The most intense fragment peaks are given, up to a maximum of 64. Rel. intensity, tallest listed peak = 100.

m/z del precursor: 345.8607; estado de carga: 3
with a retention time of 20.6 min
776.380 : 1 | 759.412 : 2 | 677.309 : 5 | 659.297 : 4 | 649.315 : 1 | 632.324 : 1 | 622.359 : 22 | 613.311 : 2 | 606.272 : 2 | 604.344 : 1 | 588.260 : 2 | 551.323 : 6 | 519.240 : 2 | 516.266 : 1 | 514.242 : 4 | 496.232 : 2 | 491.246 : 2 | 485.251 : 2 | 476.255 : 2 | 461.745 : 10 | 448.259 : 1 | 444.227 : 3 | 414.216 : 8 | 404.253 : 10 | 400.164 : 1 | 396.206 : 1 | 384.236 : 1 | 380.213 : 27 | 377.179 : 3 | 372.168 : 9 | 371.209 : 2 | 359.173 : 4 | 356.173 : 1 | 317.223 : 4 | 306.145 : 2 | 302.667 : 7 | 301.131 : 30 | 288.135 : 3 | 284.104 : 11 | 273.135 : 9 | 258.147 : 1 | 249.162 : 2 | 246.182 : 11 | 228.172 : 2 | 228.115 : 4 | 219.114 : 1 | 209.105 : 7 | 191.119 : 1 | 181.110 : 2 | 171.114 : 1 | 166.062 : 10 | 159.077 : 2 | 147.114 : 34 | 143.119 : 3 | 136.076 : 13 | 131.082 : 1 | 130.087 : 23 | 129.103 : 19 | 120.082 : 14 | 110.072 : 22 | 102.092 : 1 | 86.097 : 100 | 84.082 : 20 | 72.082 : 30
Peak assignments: 147.114 is y1 +K, 246.182 is y2 +V, 317.223 is y3 +A, 404.253 is y4 +S, 551.323 is y5 +F, 622.359 is y6 +A, 759.412 is y7 +H, 380.213 is y7²⁺, 461.745 is y8²⁺ +Y, 414.216 is b3 +LYH, 485.251 is b4 +A, 632.324 is b5 +F, 129.103 is y1-H2O, 130.087 is y1-NH3, 228.172 is y2-H2O, 604.344 is y6-H2O, 371.209 is y7-H2O²⁺, 396.206 is b3-H2O, 249.162 is a2, 131.082 is int. SA-CO, 143.119 is int. AV-CO, 159.077 is int. SA, 171.114 is int. AV, 181.110 is int. HA-CO, 191.119 is int. AF-CO, 209.105 is int. HA, 219.114 is int. AF, 258.147 is int. SAV, 273.135 is int. YH-CO, 288.135 is int. AFS-H2O, 301.131 is int. YH, 306.145 is int. AFS, 356.173 is int. HAF, 372.168 is int. YHA, 519.240 is int. YHAF, 72.082 is immonium V, 84.082 is immonium K-NH3, 86.097 is immonium L/I, 110.072 is immonium H, 120.082 is immonium F, 136.076 is immonium Y
Assignment: LYHAFSAVK
Confidence in the match: secure
Modified residues: none
Molecular formula: C50H74N12O12
Precursor mass error: +5.2 ppm
Backbone bonds with an ion: 8 of 8
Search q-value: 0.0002
Protein's organism: Equus caballus
Order not fixed by the main ion series: none

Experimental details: The sample was sourced from Equus caballus. Alcian Blue precipitation of mucus from cell-free BALF, resolubilisation, dialysis, FASP with Lys-C/trypsin digestion, C18 StageTip desalting; nano-LC (PepMap C18, 50 cm) on Q Exactive HF, data-dependent top-15, label-free quantification. The sample: material: airway mucus from bronchoalveolar lavage fluid; extract: Alcian Blue precipitated mucus pellet, FASP tryptic digest. The proteins underwent trypsin digestion. Spectra from Q Exactive HF, fragmentation method HCD.